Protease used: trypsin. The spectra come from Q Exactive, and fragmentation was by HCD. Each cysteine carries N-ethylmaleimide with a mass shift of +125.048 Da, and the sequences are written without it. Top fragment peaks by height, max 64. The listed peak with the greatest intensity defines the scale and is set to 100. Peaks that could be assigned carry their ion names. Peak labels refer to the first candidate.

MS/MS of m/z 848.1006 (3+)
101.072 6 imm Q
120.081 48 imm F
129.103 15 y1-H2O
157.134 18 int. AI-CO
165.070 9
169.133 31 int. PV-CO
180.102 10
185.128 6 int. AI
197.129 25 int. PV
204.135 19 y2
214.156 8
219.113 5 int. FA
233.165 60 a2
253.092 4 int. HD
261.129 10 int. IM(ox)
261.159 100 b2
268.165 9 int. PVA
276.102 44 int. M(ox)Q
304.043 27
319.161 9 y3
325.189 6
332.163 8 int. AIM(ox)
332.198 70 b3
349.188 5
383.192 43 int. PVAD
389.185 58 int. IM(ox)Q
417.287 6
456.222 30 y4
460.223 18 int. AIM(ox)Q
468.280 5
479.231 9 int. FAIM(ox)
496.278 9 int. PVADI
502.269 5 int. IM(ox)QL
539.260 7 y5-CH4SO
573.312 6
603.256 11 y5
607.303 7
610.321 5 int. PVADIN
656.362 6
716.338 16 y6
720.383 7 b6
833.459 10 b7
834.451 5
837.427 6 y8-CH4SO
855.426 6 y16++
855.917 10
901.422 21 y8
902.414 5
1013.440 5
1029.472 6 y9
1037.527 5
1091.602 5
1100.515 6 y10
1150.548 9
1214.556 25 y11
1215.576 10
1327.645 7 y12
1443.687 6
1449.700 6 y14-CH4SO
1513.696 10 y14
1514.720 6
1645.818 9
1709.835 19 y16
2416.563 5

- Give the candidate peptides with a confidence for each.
  LFAIM(ox)QLPVADINAQNAIM(ox)HDGK
Conf.: 0.99
Lower-ranked matches: -

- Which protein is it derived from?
  Glycine betaine/proline betaine-binding periplasmic protein (proX, P0AFM3), residues 275 to 297.